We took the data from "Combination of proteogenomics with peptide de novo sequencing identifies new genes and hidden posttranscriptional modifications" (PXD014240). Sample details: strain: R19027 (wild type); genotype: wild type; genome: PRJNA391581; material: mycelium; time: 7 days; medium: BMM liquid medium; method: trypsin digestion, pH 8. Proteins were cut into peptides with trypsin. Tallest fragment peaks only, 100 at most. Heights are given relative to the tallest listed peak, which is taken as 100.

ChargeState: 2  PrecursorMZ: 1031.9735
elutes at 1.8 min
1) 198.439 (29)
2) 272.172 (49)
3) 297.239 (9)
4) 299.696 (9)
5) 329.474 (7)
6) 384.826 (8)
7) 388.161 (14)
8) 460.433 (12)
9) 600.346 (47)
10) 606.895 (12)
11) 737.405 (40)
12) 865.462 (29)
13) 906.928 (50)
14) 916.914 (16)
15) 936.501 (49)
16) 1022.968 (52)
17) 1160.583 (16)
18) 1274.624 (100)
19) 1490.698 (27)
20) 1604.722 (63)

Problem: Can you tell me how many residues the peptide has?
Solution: A total of 18 residues.

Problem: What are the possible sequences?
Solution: YSHANTDNSHAQHSQIPR
Chance of being right: 99%

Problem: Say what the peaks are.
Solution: 1274.624 y11 | 1022.968 precursor-H2O^2+ | 906.928 y16^2+ | 936.501 y8 | 272.172 y2 | 600.346 y5 | 737.405 y6 | 865.462 y7 | 1490.698 y13 | 1160.583 y10 | 388.161 b3

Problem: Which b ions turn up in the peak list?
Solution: b3.